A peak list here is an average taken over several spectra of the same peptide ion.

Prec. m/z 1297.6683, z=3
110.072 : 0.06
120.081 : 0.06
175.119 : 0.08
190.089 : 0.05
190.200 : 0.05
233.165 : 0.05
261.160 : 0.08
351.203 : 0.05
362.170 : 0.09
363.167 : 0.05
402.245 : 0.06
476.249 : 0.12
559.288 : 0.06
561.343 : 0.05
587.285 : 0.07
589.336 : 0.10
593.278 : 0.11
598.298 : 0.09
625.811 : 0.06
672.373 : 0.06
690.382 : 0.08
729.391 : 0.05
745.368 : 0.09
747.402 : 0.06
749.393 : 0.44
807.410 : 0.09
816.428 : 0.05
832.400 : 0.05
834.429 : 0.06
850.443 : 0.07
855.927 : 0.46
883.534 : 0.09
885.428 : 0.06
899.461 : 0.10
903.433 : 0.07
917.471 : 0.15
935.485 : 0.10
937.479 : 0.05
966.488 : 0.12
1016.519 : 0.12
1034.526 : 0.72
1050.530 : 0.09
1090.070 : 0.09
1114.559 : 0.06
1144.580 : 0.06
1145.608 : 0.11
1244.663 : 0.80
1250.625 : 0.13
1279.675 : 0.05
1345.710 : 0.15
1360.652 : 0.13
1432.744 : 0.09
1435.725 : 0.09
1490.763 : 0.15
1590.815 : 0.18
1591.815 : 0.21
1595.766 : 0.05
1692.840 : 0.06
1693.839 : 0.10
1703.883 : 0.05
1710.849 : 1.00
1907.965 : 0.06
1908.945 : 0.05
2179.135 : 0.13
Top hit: ALVVATGAQAASEKVEMN(deam)LVTSQGVGQSIGSVTITETDK
Estimated confidence: 60%
Other candidates: anything else (40%)
Identified fragments:
m/z 593.278: y5+
m/z 807.410: y7+
m/z 1050.530: y10+
m/z 1435.725: y14+
m/z 1591.815: y16+
m/z 1907.965: y19+
m/z 1145.608: y11-H2O+
m/z 1710.849: y34-NH3++
m/z 690.382: b15-NH3++
m/z 1034.526: b21-NH3++
m/z 1908.945: y19+ 13C

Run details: The analysed material came from Escherichia coli. These are HCD spectra.